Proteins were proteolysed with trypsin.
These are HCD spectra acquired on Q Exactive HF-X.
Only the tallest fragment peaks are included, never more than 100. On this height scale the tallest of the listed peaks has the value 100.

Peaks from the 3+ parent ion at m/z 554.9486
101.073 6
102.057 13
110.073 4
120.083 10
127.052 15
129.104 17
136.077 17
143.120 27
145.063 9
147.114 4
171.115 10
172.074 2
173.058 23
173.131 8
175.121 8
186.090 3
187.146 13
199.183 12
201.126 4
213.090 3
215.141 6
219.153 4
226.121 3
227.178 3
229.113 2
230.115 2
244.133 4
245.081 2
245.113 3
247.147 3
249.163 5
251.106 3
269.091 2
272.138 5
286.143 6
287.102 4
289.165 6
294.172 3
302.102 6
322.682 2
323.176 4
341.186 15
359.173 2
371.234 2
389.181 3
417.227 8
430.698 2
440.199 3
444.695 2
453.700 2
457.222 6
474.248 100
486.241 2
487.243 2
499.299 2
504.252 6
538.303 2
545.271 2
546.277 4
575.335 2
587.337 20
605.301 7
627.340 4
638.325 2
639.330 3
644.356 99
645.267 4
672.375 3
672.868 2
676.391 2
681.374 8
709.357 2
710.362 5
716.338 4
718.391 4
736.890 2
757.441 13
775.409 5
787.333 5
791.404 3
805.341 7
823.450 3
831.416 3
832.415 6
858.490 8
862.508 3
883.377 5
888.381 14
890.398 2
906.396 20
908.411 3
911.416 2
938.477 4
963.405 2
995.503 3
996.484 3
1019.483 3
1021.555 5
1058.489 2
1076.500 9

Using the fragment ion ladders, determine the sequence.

The uncharged mass of the precursor at m/z 554.9486 (3+) is 1661.824 Da.

The y-ion series, read from the C-terminus, with a start of 19.018 (water plus a proton):
y1 175.121: +156.103 = R
y2 289.165: +114.044 = N
y3 417.227: +128.062 = Q
y4 474.248: +57.021 = G
y5 587.337: +113.089 = L/I
y6 644.356: +57.019 = G
y7 757.441: +113.085 = L/I
y8 858.490: +101.049 = T
y9 1021.555: +163.065 = Y
Remaining mass between the last y ion and MH+: 641.28 = a stretch of undetermined residues

With a proton (1.007) as the starting point, the b ladder from the N-terminus reads:
b2 173.058: +172.051 = possibly D + G
b3 302.102: +129.044 = E
b(n) 805.341: +503.239 = a stretch of undetermined residues
b(n) 906.396: +101.055 = T
b(n) 1019.483: +113.087 = L/I
b(n) 1076.500: +57.017 = G

Between the cleavages of b 302.102 and y 1021.555, by the precursor mass: 340.18 = a stretch of undetermined residues

Sequence with mass gaps: [172.051 Da]E[340.18 Da]YTLGLGQNR. Leu and Ile weigh the same, so both are written L.

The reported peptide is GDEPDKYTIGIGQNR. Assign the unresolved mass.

GD accounts for the 172.051 gap (calc. 172.048).
PDK accounts for the 340.18 gap (calc. 340.175).
Calculated mass 1661.801 Da; observed 1661.824 Da.

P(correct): 0.99
Peaks accounted for: 175.121 y1, 289.165 y2, 417.227 y3, 474.248 y4, 587.337 y5, 294.172 y5++, 644.356 y6, 322.682 y6++, 757.441 y7, 858.490 y8, 1021.555 y9, 575.335 y10++, 681.374 y12++, 173.058 b2, 302.102 b3, 805.341 b7, 906.396 b8, 453.700 b8++, 1019.483 b9, 1076.500 b10, 272.138 y2-NH3, 457.222 y4-NH3, 229.113 y4-NH3++, 736.890 y13-H2O++, 787.333 b7-H2O, 888.381 b8-H2O, 444.695 b8-H2O++, 1058.489 b10-H2O, 145.063 a2, 143.120 int. IG-CO, 171.115 int. IG, 186.090 int. GQ, 187.146 int. TI-CO, 213.090 int. PD, 215.141 int. TI, 244.133 int. DK, 245.081 int. DE, 341.186 int. PDK, 504.252 int. PDKY, 605.301 int. PDKYT, 718.391 int. PDKYTI, 101.073 imm. Q, 102.057 imm. E, 136.077 imm. Y